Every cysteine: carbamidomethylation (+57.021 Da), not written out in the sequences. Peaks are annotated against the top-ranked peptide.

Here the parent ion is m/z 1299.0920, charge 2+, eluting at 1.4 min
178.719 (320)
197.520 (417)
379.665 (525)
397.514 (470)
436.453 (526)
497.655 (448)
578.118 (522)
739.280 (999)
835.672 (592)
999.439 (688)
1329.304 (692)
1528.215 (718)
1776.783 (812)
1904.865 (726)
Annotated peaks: 739.280 y6+; 999.439 y8+ +FI
Sequence: FVAFGGDGASYDIGLQFISGCMER [0.60]

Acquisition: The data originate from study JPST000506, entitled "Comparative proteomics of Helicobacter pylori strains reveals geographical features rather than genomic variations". The peptides come from proteins digested with trypsin.